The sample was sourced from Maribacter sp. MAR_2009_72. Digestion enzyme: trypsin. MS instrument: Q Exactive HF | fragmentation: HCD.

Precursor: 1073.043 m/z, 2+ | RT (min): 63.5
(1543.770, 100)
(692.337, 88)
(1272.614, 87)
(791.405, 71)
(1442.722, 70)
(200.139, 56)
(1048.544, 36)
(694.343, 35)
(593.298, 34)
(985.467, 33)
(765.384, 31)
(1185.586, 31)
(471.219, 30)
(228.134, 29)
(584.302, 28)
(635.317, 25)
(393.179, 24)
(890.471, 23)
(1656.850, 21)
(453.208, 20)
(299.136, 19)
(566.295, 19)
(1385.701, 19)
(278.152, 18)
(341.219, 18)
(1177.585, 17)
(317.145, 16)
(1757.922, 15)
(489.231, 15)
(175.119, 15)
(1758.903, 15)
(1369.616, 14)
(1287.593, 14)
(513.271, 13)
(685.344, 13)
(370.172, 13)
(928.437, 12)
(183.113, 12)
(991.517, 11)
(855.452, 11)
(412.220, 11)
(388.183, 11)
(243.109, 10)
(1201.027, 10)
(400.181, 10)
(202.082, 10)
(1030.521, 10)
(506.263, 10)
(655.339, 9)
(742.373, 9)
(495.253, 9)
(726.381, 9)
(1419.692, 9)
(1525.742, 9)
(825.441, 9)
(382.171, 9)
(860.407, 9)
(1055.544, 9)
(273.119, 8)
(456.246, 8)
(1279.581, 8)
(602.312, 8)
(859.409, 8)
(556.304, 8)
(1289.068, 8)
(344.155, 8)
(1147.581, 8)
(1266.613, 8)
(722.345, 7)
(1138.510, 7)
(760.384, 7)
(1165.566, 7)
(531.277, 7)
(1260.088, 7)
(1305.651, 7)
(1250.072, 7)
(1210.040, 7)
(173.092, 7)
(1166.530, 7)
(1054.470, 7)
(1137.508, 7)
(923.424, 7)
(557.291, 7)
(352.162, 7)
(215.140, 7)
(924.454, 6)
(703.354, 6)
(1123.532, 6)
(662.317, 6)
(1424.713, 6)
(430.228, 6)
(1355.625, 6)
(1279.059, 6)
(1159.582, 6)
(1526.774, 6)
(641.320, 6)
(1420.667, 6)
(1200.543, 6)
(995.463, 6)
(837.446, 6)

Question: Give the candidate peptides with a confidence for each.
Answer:
1. ATSGATITGLSLSGYATSIDMK | confident, 99%

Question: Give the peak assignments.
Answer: 278.152 [y2 +MK]; 393.179 [y3 +D]; 506.263 [y4 +I]; 593.298 [y5 +S]; 694.343 [y6 +T]; 765.384 [y7 +A]; 928.437 [y8 +Y]; 985.467 [y9 +G]; 1185.586 [y11 +LS]; 1272.614 [y12 +S]; 1385.701 [y13 +L]; 1442.722 [y14 +G]; 1543.770 [y15 +T]; 1656.850 [y16 +I]; 173.092 [b2 +AT]; 317.145 [b4 +SG]; 388.183 [b5 +A]; 489.231 [b6 +T]; 602.312 [b7 +I]; 703.354 [b8 +T]; 760.384 [b9 +G]; 1424.713 [y14-H2O]; 1525.742 [y15-H2O]; 299.136 [b4-H2O]; 370.172 [b5-H2O]; 471.219 [b6-H2O]; 584.302 [b7-H2O]; 685.344 [b8-H2O]; 742.373 [b9-H2O]; 855.452 [b10-H2O]; 215.140 [int TI]

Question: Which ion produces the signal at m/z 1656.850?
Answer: The peak at m/z 1656.850 is y16: the last 16 residues (ITGLSLSGYATSIDMK), charge 1+.